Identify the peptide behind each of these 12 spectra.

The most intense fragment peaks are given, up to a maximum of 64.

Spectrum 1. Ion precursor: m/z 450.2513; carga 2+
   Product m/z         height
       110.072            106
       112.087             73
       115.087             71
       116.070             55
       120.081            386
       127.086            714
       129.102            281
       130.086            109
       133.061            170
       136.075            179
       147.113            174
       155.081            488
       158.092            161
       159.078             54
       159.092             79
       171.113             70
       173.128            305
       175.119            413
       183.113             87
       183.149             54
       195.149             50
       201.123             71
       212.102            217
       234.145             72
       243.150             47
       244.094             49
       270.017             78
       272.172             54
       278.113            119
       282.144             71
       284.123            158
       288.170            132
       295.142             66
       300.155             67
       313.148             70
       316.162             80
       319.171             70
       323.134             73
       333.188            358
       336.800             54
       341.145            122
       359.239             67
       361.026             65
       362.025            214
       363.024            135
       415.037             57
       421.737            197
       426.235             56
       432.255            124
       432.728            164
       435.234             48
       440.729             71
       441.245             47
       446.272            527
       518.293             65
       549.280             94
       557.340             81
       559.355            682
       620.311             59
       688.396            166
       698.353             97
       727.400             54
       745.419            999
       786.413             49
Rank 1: GPGELLGTR
Match confidence: 99%
Not ruled out: nothing close
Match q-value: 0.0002
Explained peaks:
y1 175.119
y3 333.188
y4 446.272
y5 559.355
y6 688.396
y7 745.419
y8++ 421.737
b2 155.081
b3 212.102
b4 341.145
y1-NH3 158.092
y3-NH3 316.162
b4-H2O 323.134
a2 127.086
a4 313.148
prec-H2O++ 441.245
int GT 159.078
int LG 171.113
int GEL-H2O 282.144
int PGE 284.123
int GEL 300.155
immonium R-NH3 112.087

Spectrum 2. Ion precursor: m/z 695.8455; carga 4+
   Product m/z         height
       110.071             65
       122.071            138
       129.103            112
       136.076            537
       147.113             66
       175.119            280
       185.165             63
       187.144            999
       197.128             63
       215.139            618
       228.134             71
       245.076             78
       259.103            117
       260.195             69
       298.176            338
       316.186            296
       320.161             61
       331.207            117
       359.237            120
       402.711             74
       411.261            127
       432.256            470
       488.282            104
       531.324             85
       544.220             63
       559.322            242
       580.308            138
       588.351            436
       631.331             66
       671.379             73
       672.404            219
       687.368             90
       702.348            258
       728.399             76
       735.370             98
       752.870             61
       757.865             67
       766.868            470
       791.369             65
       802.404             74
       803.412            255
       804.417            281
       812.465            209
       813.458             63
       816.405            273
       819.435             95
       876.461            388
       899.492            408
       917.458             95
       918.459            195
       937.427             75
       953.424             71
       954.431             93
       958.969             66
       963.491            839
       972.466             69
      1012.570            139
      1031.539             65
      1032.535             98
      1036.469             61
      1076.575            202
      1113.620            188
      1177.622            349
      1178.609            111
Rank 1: SGNIVLHTDHTLDEVLGDEM(+15.99)GVTGVR
Match confidence: 90%
Not ruled out: nothing close
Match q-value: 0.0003
Explained peaks:
y1 175.119
y3 331.207
y4 432.256
y5 531.324
y6 588.351
y10 1036.469
b3 259.103
b13++ 702.348
b14++ 766.868
b15++ 816.405
b18++ 958.969
y7-CH4SO 671.379
y10-CH4SO 972.466
b14-H2O++ 757.865
immonium H 110.071

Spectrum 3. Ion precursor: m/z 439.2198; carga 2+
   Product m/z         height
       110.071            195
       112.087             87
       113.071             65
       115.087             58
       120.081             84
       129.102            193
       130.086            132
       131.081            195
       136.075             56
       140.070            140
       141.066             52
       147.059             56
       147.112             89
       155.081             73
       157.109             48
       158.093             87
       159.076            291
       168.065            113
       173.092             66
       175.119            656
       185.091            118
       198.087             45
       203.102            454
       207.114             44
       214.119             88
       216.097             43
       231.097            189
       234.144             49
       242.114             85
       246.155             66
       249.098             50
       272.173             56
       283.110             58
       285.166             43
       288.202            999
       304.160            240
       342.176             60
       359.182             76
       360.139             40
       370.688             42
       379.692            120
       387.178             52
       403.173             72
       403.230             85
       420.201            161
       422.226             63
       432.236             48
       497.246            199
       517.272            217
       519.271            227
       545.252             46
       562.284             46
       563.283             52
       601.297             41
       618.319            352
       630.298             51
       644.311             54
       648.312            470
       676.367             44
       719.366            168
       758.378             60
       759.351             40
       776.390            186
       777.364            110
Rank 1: TGTTNDLR
Match confidence: 90%
Not ruled out: nothing close
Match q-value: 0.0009
Explained peaks:
y1 175.119
y2 288.202
y3 403.230
y4 517.272
y5 618.319
y6 719.366
y7 776.390
b2 159.076
y1-H2O 157.109
y1-NH3 158.093
y5-NH3 601.297
y7-H2O 758.378
y7-H2O++ 379.692
b2-H2O 141.066
b3-H2O 242.114
a2 131.081
int TT-H2O 185.091
int TN-H2O 198.087
int TT 203.102
int TN 216.097
immonium R-NH3 112.087

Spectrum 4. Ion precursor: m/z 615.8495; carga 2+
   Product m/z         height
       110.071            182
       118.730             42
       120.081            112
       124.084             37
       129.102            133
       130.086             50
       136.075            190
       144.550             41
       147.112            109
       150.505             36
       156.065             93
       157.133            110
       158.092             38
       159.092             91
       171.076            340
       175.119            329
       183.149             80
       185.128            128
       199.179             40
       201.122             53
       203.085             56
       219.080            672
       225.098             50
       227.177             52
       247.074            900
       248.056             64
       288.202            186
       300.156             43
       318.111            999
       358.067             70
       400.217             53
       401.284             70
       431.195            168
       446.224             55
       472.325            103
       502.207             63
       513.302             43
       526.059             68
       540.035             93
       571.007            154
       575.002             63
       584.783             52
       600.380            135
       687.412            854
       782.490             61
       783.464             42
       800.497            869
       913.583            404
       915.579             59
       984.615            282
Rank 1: DMALLSQALIR
Match confidence: 99%
Not ruled out: nothing close
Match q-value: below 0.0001
Explained peaks:
y1 175.119
y2 288.202
y3 401.284
y4 472.325
y5 600.380
y6 687.412
y7 800.497
y8 913.583
y9 984.615
b2 247.074
b3 318.111
b4 431.195
y1-NH3 158.092
y7-H2O 782.490
y7-NH3 783.464
a2 219.080
int AL-CO 157.133
int AL 185.128
int LL-CO 199.179
int LS 201.122
int MA 203.085
int LL 227.177
int LSQA 400.217

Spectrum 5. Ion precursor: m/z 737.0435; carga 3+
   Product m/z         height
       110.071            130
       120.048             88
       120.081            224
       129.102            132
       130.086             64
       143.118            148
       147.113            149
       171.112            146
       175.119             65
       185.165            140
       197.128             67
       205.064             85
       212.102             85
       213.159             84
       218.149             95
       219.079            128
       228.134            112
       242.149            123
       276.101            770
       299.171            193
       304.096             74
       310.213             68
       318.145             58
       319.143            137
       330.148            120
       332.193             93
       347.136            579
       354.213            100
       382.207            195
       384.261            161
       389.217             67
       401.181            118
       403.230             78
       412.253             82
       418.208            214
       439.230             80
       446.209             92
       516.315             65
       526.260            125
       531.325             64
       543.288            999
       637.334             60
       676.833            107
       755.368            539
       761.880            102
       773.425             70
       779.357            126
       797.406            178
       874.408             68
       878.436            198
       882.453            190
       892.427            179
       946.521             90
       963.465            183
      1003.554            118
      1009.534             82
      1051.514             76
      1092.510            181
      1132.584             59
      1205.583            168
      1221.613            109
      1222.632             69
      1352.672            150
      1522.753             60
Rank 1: AGM(+15.99)AVGLAGLFLEAHPDPNNAK
Match confidence: 99%
Not ruled out: nothing close
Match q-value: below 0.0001
Explained peaks:
y1 147.113
y2 218.149
y3 332.193
y5 543.288
y7 755.368
y8 892.427
y9 963.465
y10 1092.510
y11 1205.583
y12 1352.672
y12++ 676.833
y14 1522.753
y14++ 761.880
y15++ 797.406
b3 276.101
b4 347.136
b5 446.209
b18++ 882.453
y1-H2O 129.102
y1-NH3 130.086
y5-NH3 526.260
y8-H2O 874.408
b3-CH4SO 212.102
b5-CH4SO 382.207
b6-CH4SO 439.230
a4 319.143
int AV-CO 143.118
int AV 171.112
int GM(+15.99) 205.064
int M(+15.99)A 219.079
int AVG 228.134
int GLA 242.149
int GLAG 299.171
int M(+15.99)AV 318.145
int AGLF 389.217
immonium H 110.071
immonium F 120.081

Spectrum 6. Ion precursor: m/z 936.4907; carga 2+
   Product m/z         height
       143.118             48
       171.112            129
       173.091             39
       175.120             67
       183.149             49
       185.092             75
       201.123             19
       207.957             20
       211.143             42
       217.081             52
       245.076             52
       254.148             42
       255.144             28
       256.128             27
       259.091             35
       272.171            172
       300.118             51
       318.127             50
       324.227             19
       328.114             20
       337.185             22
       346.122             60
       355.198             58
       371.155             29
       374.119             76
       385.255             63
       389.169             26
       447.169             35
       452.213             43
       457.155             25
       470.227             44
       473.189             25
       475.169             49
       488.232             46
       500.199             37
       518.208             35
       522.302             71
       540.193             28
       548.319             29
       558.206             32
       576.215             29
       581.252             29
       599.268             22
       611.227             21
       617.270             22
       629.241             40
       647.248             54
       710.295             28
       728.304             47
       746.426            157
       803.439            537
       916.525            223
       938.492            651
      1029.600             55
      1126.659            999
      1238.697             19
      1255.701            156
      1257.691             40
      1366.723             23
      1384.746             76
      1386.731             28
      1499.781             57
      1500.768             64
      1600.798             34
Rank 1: VATTDEEPILGPTYLPR
Match confidence: 99%
Not ruled out: nothing close
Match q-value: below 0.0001
Explained peaks:
y1 175.120
y2 272.171
y3 385.255
y4 548.319
y6 746.426
y7 803.439
y8 916.525
y9 1029.600
y10 1126.659
y11 1255.701
y12 1384.746
y13 1499.781
b2 171.112
b5 488.232
b6 617.270
b15 1600.798
y2-NH3 255.144
y12-H2O 1366.723
b3-H2O 254.148
b4-H2O 355.198
b5-H2O 470.227
b6-H2O 599.268
b7-H2O 728.304
a2 143.118
int AT 173.091
int PI-CO 183.149
int PI 211.143
int TD 217.081
int DE 245.076
int GPT 256.128
int EE 259.091
int TTD-H2O 300.118
int TTD 318.127
int PIL 324.227
int TDE-H2O 328.114
int TDE 346.122
int DEE 374.119
int ATTD 389.169
int TTDE 447.169
int TDEE 475.169

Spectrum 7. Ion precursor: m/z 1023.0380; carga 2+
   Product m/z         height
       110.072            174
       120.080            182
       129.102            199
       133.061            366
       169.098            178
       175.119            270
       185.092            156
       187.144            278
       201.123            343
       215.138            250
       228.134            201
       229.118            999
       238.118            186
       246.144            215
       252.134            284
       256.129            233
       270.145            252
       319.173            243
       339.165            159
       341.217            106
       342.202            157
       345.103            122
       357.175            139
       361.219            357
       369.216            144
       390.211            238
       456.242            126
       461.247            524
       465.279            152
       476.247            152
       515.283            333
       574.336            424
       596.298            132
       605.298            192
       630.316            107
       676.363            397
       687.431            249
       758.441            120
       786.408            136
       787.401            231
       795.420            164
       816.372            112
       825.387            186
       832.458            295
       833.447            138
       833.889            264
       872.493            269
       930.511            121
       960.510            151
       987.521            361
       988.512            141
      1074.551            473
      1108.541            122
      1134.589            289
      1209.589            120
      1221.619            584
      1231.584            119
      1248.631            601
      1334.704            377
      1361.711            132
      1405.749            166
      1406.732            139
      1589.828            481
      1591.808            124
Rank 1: VELNPSALFNQGVSLDSVR
Match confidence: 99%
Not ruled out: nothing close
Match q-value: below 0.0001
Explained peaks:
y1 175.119
y3 361.219
y4 476.247
y6 676.363
y8 832.458
y9 960.510
y10 1074.551
y11 1221.619
y12 1334.704
y13 1405.749
y15 1589.828
y15++ 795.420
b2 229.118
b3 342.202
b4 456.242
y15-H2O++ 786.408
a2 201.123
int PSA-H2O 238.118
int PSA 256.129
int ELN-H2O 339.165
int ELN 357.175
int PSAL 369.216
immonium F 120.080

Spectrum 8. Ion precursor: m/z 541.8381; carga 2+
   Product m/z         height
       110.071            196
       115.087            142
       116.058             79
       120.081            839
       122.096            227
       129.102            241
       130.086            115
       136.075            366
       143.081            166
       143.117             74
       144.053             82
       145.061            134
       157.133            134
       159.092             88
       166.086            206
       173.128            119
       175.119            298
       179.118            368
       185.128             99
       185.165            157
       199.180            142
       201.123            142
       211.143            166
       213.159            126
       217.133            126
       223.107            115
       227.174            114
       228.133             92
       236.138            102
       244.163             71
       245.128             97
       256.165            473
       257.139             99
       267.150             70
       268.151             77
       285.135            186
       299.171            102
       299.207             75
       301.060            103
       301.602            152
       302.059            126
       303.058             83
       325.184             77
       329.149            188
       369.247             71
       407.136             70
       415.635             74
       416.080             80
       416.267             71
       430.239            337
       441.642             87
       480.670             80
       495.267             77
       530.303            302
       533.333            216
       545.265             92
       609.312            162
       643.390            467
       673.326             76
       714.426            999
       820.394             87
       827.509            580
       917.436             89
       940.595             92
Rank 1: AALLALNIQR
Match confidence: 99%
Not ruled out: nothing close
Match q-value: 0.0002
Explained peaks:
y1 175.119
y4 530.303
y5 643.390
y6 714.426
y7 827.509
y8 940.595
b2 143.081
b3 256.165
b4 369.247
a2 115.087
int ALN 299.171

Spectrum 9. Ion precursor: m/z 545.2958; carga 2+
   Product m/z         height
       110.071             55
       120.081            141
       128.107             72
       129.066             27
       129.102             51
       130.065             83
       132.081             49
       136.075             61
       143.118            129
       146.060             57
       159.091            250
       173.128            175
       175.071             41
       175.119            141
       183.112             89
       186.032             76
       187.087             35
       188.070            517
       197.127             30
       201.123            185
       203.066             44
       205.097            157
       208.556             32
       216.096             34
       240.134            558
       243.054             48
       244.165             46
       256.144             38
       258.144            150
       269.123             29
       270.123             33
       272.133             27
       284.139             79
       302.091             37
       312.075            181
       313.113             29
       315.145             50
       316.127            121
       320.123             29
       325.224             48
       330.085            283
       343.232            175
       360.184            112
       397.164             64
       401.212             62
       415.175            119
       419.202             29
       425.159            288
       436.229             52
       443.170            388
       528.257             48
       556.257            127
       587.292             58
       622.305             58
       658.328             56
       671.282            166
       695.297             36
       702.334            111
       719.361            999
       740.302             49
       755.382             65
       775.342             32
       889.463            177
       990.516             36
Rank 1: VTGIPWFNR
Match confidence: 99%
Not ruled out: nothing close
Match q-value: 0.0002
Explained peaks:
y1 175.119
y3 436.229
y4 622.305
y5 719.361
y5++ 360.184
y7 889.463
y8 990.516
b2 201.123
b3 258.144
y2-NH3 272.133
y3-NH3 419.202
y5-NH3 702.334
b2-H2O 183.112
b3-H2O 240.134
a2 173.128
int PW-CO 256.144
int PW 284.139
immonium F 120.081
immonium W 159.091

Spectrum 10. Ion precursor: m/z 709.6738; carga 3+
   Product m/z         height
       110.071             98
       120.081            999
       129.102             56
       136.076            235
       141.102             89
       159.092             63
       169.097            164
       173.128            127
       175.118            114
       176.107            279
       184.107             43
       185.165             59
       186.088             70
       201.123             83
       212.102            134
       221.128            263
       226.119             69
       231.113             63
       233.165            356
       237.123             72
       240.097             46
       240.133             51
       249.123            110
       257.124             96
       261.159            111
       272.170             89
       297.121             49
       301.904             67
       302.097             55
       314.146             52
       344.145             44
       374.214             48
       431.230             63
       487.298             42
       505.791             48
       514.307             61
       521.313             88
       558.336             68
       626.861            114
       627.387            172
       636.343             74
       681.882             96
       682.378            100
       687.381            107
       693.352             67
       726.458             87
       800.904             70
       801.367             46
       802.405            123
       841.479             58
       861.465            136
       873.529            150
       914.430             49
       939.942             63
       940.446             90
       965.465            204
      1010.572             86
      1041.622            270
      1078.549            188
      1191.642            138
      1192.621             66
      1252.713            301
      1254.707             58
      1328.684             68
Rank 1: FTYDGSQHLLYDEALAQR
Match confidence: 99%
Not ruled out: nothing close
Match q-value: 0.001
Explained peaks:
y1 175.118
y3 374.214
y4 487.298
y5 558.336
y6 687.381
y7 802.405
y8 965.465
y9 1078.549
y10 1191.642
y11 1328.684
y14++ 800.904
y16++ 939.942
b2 249.123
b2-H2O 231.113
a2 221.128
immonium H 110.071
immonium F 120.081
immonium Y 136.076
y16++ isotope 940.446

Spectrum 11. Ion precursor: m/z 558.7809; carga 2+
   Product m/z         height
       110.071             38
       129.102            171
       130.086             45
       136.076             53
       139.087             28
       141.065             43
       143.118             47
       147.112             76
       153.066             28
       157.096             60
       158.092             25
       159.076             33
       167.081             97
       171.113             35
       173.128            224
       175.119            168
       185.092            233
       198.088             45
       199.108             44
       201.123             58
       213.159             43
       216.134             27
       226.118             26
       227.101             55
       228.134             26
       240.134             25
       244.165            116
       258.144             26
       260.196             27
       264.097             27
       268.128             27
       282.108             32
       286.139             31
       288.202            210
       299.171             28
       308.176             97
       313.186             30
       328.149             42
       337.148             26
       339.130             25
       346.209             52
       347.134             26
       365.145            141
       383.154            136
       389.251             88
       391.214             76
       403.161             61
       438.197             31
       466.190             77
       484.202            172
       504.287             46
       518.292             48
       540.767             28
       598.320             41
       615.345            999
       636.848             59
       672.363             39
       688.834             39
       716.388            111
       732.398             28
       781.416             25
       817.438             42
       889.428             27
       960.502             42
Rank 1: (-17.03)-QSTTTPETLR
Match confidence: 99%
Not ruled out: nothing close
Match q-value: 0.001
Explained peaks:
y1 175.119
y2 288.202
y3 389.251
y4 518.292
y5 615.345
y5++ 308.176
y6 716.388
y7 817.438
y1-NH3 158.092
y5-NH3 598.320
y5-H2O++ 299.171
b3-H2O 282.108
b4-H2O 383.154
b5-H2O 484.202
int TP-CO 171.113
int TP 199.108
int PE 227.101
int TPE 328.149

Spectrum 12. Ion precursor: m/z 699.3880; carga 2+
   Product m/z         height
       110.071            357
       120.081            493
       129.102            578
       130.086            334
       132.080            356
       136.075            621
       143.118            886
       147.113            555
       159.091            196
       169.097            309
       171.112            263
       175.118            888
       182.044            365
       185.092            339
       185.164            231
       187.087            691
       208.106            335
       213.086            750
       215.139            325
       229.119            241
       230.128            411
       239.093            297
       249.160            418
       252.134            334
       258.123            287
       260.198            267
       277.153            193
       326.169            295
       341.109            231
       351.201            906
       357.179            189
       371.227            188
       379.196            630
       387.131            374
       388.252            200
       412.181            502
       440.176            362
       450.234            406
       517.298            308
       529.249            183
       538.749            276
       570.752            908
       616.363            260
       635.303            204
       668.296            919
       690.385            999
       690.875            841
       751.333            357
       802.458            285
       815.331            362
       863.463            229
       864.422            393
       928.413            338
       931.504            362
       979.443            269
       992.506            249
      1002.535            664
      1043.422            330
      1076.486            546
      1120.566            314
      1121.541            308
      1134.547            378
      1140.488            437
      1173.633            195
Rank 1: QPAVAESVVEQIK
Match confidence: 99%
Not ruled out: nothing close
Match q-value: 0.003
Explained peaks:
y1 147.113
y2 260.198
y3 388.252
y4 517.298
y5 616.363
y7 802.458
y8 931.504
y9 1002.535
y1-H2O 129.102
y1-NH3 130.086
y3-NH3 371.227
b2-H2O 208.106
b4-NH3 379.196
b5-NH3 450.234
b9-H2O 863.463
b10-H2O 992.506
b11-H2O 1120.566
b11-NH3 1121.541
prec-H2O++ 690.385
prec-NH3++ 690.875

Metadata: Proteins were cut into peptides with trypsin. The instrument was Q Exactive, and the fragmentation method was HCD.